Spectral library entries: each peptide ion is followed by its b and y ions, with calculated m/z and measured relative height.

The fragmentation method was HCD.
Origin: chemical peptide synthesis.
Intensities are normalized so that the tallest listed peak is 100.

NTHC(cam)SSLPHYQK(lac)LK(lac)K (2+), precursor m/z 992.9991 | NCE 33
1472.811 : 24.9 y11
1185.663 : 100.0 y8
951.551 : 26.5 y6
788.488 : 21.2 y5
660.429 : 27.0 y4
460.313 : 30.4 y3
353.157 : 20.9 b3
347.229 : 47.8 y2

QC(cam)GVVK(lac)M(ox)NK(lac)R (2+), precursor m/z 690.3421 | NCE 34
1091.588 : 57.9 y8
1034.566 : 13.3 y7
935.498 : 100.0 y6
836.429 : 88.0 y5
636.313 : 56.4 y4
489.278 : 31.9 y3
468.253 : 14.0 y6²⁺
418.718 : 12.7 y5²⁺
375.235 : 10.0 y2
346.118 : 22.4 b3
175.119 : 31.2 y1

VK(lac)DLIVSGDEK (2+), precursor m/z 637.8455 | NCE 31
1175.615 : 13.9 y10
975.499 : 100.0 y9
860.472 : 27.8 y8
740.455 : 0.5 b6
641.387 : 6.5 b5
634.304 : 50.6 y6
588.311 : 9.0 y10²⁺
535.236 : 54.0 y5
528.303 : 15.7 b4
448.204 : 17.9 y4
415.219 : 69.9 b3
391.182 : 7.3 y3
321.197 : 1.7 b5²⁺
300.192 : 57.8 b2
276.155 : 21.4 y2
147.113 : 28.4 y1

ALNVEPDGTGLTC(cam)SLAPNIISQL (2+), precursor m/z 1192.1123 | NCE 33
1599.768 : 11.0 b16
1528.731 : 7.2 b15
1415.647 : 8.1 b14
1168.584 : 5.7 b12
1067.537 : 11.5 b11
954.453 : 7.5 b10
897.431 : 9.7 b9
855.493 : 17.9 y8
784.456 : 61.8 y7
573.361 : 5.6 y5
527.282 : 37.9 b5
460.277 : 13.8 y4
398.240 : 41.5 b4
347.193 : 32.8 y3
299.171 : 100.0 b3
260.160 : 27.7 y2
185.128 : 25.1 b2
132.102 : 4.3 y1

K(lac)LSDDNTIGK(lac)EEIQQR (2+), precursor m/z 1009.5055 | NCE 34
1704.803 : 26.4 y14
1617.771 : 13.2 y13
1387.718 : 21.4 y11
1273.675 : 21.5 y10
1172.627 : 30.7 y9
1059.543 : 100.0 y8
1002.521 : 19.2 y7
802.405 : 39.3 y6
673.363 : 57.4 y5
631.293 : 11.9 b5
431.236 : 27.2 y3
401.239 : 19.0 b3
314.207 : 23.8 b2
303.178 : 9.4 y2
175.119 : 78.7 y1

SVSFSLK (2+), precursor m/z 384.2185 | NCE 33
680.398 : 3.0 y6
581.329 : 100.0 y5
494.297 : 13.1 y4
347.229 : 57.4 y3
260.197 : 35.3 y2
187.108 : 31.6 b2
147.113 : 55.0 y1

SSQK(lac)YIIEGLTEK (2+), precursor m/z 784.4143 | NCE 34
1265.699 : 31.6 y10
1065.583 : 100.0 y9
1021.520 : 13.5 b8
902.519 : 86.3 y8
789.435 : 74.6 y7
676.351 : 49.7 y6
666.309 : 9.9 b5
547.309 : 49.5 y5
503.246 : 40.3 b4
490.287 : 6.6 y4
377.203 : 33.2 y3
303.130 : 11.9 b3
276.155 : 13.8 y2
175.071 : 4.2 b2
147.113 : 25.5 y1

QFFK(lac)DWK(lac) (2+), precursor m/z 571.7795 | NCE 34
924.425 : 4.4 b6
738.346 : 4.6 b5
623.319 : 3.6 b4
520.240 : 1.4 y3
423.203 : 18.6 b3
405.213 : 15.8 y2
312.163 : 1.6 b4²⁺
276.134 : 14.0 b2
219.134 : 100.0 y1

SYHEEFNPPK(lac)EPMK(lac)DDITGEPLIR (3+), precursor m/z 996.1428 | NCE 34
1556.799 : 98.5 y13
1328.706 : 39.6 y11
1128.589 : 71.0 y10
1013.563 : 61.3 y9
907.358 : 95.4 b7
898.536 : 27.2 y8
793.315 : 35.7 b6
785.452 : 93.0 y7
684.404 : 34.8 y6
646.247 : 40.5 b5
517.204 : 37.0 b4
498.340 : 97.6 y4
175.119 : 100.0 y1

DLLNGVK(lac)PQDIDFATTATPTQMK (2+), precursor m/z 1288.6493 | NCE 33
1764.847 : 100.0 y16
1380.701 : 59.7 b12
1196.598 : 51.8 y11
1174.594 : 49.6 y21²⁺
1049.530 : 54.8 y10
1032.520 : 79.7 y18²⁺
604.312 : 91.9 y5
513.267 : 67.3 b5
229.118 : 60.3 b2
147.113 : 68.4 y1

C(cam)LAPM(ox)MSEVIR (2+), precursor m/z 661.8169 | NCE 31
1162.596 : 1.7 y10
1049.512 : 32.7 y9
978.475 : 78.9 y8
881.422 : 19.2 y7
734.387 : 20.9 y6
720.288 : 0.9 b6
603.346 : 16.2 y5
525.260 : 20.8 y9²⁺
516.314 : 8.3 y4
489.741 : 100.0 y8²⁺
387.271 : 5.2 y3
345.159 : 0.7 b3
288.203 : 6.9 y2
175.119 : 35.0 y1

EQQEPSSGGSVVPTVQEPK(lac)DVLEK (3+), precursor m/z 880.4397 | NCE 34
1553.842 : 5.1 y13
1454.774 : 76.8 y12
1357.721 : 8.4 y11
1256.673 : 17.3 y10
1185.538 : 16.0 b12
1157.605 : 23.9 y9
1127.576 : 17.8 y21²⁺
1086.470 : 16.4 b11
1029.546 : 32.4 y8
987.401 : 11.1 b10
900.504 : 100.0 y7
786.326 : 4.6 b7
777.425 : 4.1 y13²⁺
727.891 : 22.9 y12²⁺
699.294 : 4.0 b6
603.335 : 13.4 y5
515.210 : 15.3 b4
488.308 : 17.0 y4
450.755 : 11.6 y7²⁺
389.239 : 9.3 y3
386.167 : 15.8 b3
276.155 : 6.8 y2
258.108 : 36.3 b2
147.113 : 16.8 y1

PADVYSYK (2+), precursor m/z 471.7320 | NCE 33
845.404 : 48.9 y7
774.367 : 29.0 y6
659.340 : 18.9 y5
560.271 : 29.2 y4
397.208 : 34.8 y3
383.193 : 24.8 b4
310.176 : 53.7 y2
284.124 : 46.0 b3
169.097 : 22.1 b2
147.113 : 100.0 y1

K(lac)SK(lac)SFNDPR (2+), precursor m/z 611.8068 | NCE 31
1022.490 : 9.4 y8
951.442 : 4.2 b7
935.458 : 9.1 y7
836.415 : 0.7 b6
735.342 : 12.3 y6
722.372 : 0.4 b5
648.310 : 3.6 y5
575.304 : 3.0 b4
501.242 : 1.7 y4
488.271 : 9.5 b3
468.233 : 0.7 y7²⁺
387.199 : 1.0 y3
288.155 : 8.3 b2
272.172 : 100.0 y2
175.119 : 7.1 y1